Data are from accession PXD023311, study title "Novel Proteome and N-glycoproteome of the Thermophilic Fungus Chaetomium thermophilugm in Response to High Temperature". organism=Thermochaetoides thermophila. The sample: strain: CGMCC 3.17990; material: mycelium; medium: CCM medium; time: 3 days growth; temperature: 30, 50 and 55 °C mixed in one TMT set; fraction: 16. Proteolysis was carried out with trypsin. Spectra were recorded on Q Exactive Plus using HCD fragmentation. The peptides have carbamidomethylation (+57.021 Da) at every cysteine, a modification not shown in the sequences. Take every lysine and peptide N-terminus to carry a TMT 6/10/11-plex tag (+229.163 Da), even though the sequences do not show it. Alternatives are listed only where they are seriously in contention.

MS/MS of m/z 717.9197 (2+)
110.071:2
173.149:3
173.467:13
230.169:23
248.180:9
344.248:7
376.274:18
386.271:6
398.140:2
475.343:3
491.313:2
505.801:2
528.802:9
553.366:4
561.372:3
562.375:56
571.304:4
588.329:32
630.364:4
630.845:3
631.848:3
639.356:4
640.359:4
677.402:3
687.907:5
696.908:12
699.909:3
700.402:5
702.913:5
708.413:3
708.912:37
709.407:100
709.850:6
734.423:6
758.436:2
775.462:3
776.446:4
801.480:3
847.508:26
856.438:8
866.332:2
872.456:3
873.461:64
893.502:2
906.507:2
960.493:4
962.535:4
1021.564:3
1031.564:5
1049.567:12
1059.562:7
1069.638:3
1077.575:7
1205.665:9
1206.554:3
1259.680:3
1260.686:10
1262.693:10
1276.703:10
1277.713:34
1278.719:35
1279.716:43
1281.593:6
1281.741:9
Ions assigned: 230.169 = whole tag; 376.274 = y1; 386.271 = b1; 475.343 = y2; 562.375 = y3; 571.304 = b3-NH3; 588.329 = b3; 677.402 = y4; 708.912 = prec-H2O^2; 709.407 = prec-NH3^2; 734.423 = y5; 758.436 = b5; 847.508 = y6; 856.438 = b6-NH3; 873.461 = b6; 960.493 = b7; 962.535 = y7; 1031.564 = y8-H2O; 1049.567 = y8; 1059.562 = b8
Possible peptides:
1. RSDLGDSVK (prob. 0.99)
Modifications: only the fixed ones; Molecular formula: C55[13C]8H109N15[15N]2O20; Theoretical neutral mass: 1433.8244 Da; Precursor mass error: +0.3 ppm; Intensity explained: 57%; Backbone bonds with an ion: 8 of 8; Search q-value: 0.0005; Observed mass: 1433.825 Da; Stretches of unproven order: none